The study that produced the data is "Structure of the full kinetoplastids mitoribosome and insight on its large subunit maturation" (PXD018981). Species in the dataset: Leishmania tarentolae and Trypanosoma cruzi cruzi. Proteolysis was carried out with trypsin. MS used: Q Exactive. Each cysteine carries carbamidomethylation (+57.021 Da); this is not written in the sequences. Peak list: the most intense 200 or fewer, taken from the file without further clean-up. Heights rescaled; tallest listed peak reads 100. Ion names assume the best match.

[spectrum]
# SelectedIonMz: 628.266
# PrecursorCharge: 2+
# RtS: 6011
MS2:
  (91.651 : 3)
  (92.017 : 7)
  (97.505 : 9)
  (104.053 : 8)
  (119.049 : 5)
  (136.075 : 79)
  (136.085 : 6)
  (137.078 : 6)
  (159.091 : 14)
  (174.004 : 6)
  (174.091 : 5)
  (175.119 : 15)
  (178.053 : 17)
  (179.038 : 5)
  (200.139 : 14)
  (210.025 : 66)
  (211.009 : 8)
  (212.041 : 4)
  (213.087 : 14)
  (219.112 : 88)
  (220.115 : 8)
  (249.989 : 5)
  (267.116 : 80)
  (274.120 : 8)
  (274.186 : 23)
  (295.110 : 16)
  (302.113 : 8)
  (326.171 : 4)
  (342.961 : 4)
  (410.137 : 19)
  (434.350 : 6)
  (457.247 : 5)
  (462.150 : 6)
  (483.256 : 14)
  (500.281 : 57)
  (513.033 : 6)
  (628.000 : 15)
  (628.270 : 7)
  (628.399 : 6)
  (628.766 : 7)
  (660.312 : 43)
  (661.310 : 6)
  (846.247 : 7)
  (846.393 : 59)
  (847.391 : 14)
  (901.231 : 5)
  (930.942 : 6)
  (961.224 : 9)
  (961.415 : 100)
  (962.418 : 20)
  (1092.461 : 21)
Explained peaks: y1+ at 175.119; y2+ at 274.186; y4+ at 500.281; y5+ at 660.312; y6+ at 846.393; y7+ at 961.415; y8+ at 1092.461; b2+ at 295.110; b3+ at 410.137; y4-NH3+ at 483.256; a2+ at 267.116; int DW-CO at 274.120; int DW at 302.113; int PEV at 326.171; imm(M) at 104.053; imm(Y) at 136.075; imm(W) at 159.091; imm(Y) isotope at 137.078; y5+ isotope at 661.310; y6+ isotope at 847.391; y7+ isotope at 962.418
Peptide: YMDWCPEVR
Reliability: firm
Formula: C55H78N14O16S2
Monoisotopic mass: 1254.5162 Da
Intensity explained: 63%
Observed mass: 1254.517 Da